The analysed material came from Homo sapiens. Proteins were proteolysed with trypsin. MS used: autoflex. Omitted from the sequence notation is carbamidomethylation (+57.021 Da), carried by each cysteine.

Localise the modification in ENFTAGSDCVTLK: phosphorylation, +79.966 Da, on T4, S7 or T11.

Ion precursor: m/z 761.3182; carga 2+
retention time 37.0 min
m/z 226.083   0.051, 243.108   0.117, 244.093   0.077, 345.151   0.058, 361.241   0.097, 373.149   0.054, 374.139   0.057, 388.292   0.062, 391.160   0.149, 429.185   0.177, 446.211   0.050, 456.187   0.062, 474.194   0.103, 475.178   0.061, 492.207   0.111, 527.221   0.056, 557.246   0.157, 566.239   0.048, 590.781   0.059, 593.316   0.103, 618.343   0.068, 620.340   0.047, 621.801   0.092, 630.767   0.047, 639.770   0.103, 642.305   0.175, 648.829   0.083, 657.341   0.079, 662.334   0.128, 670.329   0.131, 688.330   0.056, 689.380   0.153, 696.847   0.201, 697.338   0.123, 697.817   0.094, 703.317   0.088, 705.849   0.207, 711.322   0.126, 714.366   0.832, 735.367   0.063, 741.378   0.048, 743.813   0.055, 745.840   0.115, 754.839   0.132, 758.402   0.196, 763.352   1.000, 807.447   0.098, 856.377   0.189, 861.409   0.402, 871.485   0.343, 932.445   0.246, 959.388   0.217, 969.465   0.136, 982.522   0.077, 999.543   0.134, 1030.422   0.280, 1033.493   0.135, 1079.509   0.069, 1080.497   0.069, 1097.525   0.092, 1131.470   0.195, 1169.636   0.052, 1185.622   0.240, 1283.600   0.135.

Checked against b4 at 492.207, y8 at 959.388 and y9 at 1030.422: S7 fits, no fit for T4. y3 at 361.241, y5 at 620.340 and y6 at 735.367 will fit S7 but will not fit T11. The site is S7: ENFTAGS[Phospho]DCVTLK.

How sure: almost certain, 99%
Assignments: 361.241 = y3, 620.340 = y5, 735.367 = y6, 959.388 = y8, 1030.422 = y9, 1131.470 = y10, 566.239 = y10(2+), 639.770 = y11(2+), 244.093 = b2, 391.160 = b3, 492.207 = b4, 861.409 = y8-H3PO4, 932.445 = y9-H3PO4, 1033.493 = y10-H3PO4, 590.781 = y11-H3PO4(2+), 630.767 = y11-H2O(2+), 226.083 = b2-H2O, 373.149 = b3-H2O, 474.194 = b4-H2O, 475.178 = b4-NH3